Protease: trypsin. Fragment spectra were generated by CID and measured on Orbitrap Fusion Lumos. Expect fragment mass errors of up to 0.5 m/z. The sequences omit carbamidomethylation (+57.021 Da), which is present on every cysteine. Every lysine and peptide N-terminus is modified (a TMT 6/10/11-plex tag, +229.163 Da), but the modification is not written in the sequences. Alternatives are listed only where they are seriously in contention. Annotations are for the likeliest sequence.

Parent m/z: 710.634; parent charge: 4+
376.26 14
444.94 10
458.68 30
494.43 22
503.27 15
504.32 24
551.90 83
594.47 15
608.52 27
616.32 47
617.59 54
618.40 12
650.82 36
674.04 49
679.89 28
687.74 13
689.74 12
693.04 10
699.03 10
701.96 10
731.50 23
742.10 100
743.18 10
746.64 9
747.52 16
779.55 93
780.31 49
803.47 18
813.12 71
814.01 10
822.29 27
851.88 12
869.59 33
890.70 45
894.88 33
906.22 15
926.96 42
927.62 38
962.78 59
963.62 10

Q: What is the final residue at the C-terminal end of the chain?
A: Lysine, K.

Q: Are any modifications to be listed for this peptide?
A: No.

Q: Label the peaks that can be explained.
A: 376.26 y1, 494.43 b6^2+, 504.32 y2, 551.90 b7^2+, 608.52 b8^2+, 616.32 b3, 617.59 y3, 618.40 y3 isotope, 650.82 b12^3+, 679.89 b13^3+, 699.03 b14^3+, 731.50 y9^2+, 742.10 b15^3+ or y15^3+, 746.64 y4, 747.52 b10^2+, 779.55 b4, 803.47 y5, 813.12 y10^2+, 822.29 b17^3+, 869.59 y11^2+, 890.70 y6, 926.96 y12^2+, 962.78 y13^2+

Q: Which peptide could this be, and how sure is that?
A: WAEYHADIYDKVSGELQK, probability 99%

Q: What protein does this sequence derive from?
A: 14 kDa phosphohistidine phosphatase (Phpt1, A6JT83), residues 48 to 65.

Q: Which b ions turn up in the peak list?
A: b3, b4, b6, b7, b8, b10, b12, b13, b14 and b17.